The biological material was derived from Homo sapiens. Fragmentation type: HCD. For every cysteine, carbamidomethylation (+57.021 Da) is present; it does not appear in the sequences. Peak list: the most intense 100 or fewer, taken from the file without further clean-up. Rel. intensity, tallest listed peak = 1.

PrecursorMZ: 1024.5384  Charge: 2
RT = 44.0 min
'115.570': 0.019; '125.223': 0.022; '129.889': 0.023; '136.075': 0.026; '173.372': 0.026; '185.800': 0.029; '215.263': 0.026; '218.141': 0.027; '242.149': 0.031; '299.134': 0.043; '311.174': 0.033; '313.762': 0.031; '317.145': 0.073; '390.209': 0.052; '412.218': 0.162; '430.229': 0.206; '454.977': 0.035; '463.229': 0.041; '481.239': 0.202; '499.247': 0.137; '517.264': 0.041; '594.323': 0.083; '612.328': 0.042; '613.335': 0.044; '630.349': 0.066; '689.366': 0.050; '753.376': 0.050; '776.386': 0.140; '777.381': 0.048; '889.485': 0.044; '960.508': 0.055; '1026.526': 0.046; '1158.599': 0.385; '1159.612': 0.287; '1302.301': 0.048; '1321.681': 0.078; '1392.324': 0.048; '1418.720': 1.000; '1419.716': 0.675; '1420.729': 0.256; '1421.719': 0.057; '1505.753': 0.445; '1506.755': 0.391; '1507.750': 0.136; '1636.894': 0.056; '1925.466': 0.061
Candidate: LGSTALSPYPTAISGLQ(+0.98)SQR
Assignment confidence: 0.95
Modifications: deamidation on Q17; Calculated mass: 2047.0586 Da; Precursor error: +1.8 ppm; Explained intensity: 79%; Bond coverage: 10 of 19; From protein: Voltage-dependent L-type calcium channel subunit beta-4 (CACNB4, O00305); Protein positions: 418-437; Organism: Homo sapiens; Residues whose order the peaks leave open: L1-A5, P10-T11, G15-Q17, S18-R20
What each peak is:
136.075 imm. Y
317.145 int. GSTA
390.209 y3
412.218 b5-H2O
430.229 b5
612.328 b7-H2O
630.349 b7
689.366 y6
753.376 y14++
776.386 y7
889.485 y8
960.508 y9
1158.599 y11
1159.612 y11 M+1
1321.681 y12
1418.720 y13
1419.716 y13 M+1
1420.729 y13 M+2
1505.753 y14
1506.755 y14 M+1
1507.750 y14 M+2